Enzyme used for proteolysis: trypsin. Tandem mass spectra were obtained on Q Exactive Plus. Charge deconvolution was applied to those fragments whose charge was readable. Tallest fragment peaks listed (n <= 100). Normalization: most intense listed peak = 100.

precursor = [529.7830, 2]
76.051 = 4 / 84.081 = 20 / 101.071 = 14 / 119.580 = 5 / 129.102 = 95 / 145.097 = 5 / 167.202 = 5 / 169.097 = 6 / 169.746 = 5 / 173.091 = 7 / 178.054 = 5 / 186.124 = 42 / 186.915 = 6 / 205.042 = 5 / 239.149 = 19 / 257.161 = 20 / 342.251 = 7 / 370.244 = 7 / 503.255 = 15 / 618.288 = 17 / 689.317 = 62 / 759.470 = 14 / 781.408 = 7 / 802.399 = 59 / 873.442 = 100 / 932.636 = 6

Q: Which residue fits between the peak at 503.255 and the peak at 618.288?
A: Peak-to-peak difference 115.033; matches aspartate (D), residue mass 115.027.

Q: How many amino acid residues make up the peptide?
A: 10 amino acid residues.

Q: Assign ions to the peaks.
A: 503.255 = y4; 618.288 = y5 +D; 689.317 = y6 +A; 802.399 = y7 +L; 873.442 = y8 +A; 186.124 = b2 +GK; 257.161 = b3 +A; 370.244 = b4 +L; 169.097 = b2-NH3; 239.149 = b3-H2O; 342.251 = a4; 84.081 = imm. K-NH3; 101.071 = imm. Q

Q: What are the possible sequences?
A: GKALADEQAR
How sure: 0.99